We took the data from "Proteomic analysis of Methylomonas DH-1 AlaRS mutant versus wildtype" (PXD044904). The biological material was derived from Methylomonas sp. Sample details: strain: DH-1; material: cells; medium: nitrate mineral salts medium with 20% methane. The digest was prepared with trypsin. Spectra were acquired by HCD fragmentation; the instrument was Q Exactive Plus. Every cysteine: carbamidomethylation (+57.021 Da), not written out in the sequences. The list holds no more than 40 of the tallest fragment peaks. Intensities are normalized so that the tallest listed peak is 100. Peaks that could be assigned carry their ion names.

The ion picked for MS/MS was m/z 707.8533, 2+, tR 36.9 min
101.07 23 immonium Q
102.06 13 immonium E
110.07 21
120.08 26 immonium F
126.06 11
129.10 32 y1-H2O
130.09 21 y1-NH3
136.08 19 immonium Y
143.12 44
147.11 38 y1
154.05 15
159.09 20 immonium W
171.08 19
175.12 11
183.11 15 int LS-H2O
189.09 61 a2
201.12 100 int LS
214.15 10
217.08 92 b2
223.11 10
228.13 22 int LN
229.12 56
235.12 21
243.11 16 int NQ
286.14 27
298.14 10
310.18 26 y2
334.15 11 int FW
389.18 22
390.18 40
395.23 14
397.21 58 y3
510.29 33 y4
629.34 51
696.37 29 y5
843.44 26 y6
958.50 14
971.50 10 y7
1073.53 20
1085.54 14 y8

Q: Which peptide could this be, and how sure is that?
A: SELNQFWLSYK - firm, 99%

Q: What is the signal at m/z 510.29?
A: The ion at m/z 510.29 is y4, corresponding to the last 4 residues (LSYK), charge 1+.

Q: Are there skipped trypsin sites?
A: Zero missed sites.

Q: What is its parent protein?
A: Alginate export domain-containing protein (A1356_15175, A0AA91DBI0, Methylomonas koyamae), residues 135 to 145; it is shared, with other genes numbering 2.